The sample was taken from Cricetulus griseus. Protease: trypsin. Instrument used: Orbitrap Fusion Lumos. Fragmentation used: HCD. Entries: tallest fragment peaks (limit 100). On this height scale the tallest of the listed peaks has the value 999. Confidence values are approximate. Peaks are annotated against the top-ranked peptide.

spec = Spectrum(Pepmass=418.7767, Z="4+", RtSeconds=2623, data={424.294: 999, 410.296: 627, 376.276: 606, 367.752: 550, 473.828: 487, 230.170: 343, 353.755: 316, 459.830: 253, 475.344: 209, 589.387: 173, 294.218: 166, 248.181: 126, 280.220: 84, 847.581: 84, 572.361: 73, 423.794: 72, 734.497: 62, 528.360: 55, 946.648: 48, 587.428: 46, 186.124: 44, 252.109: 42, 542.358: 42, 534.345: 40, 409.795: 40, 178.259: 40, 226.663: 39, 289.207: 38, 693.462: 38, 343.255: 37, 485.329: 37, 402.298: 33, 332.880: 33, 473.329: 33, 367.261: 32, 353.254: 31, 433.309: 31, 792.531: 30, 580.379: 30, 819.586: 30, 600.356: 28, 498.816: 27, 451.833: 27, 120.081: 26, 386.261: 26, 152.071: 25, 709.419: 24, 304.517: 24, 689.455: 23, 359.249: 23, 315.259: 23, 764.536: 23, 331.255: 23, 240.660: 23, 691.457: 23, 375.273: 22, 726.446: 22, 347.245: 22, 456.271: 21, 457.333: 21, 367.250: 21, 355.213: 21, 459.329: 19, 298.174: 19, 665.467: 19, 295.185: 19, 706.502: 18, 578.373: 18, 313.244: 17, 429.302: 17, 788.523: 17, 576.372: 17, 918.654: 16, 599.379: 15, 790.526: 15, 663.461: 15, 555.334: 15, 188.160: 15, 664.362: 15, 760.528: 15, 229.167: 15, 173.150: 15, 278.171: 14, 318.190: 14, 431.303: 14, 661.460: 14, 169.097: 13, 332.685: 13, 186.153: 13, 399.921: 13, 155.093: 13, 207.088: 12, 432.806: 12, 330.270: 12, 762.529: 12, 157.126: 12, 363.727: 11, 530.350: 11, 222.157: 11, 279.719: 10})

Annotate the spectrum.
y(1) 376.276, y(2) 475.344, y(3) 589.387, y(4) 726.446, y(4)^2 363.727, b(1) 587.428, b(1)^2 294.218, b(2) 734.497, b(2)^2 367.752, b(3) 847.581, b(3)^2 424.294, b(4) 946.648, b(4)^2 473.828, b(5)^2 542.358, b(6)^2 599.379, b(6)^3 399.921, y(1)-NH3 359.249, y(2)-H2O 457.333, y(3)-NH3 572.361, y(4)-NH3 709.419, y(4)-NH3^2 355.213, a(2) 706.502, a(3) 819.586, a(4) 918.654, int. HN 252.109, imm(F) 120.081, whole tag 230.170

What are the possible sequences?
[+229.1629]-K[+229.1629]FLVHNVK[+229.1629]
Conf.: 99%

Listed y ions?
y1, y2, y3 and y4.

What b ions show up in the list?
b1, b2, b3, b4, b5 and b6.

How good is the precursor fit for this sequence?
Calculated m/z: 418.7774; error: -1.6 ppm.

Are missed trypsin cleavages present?
No cut occurred after K1, so the count is 1.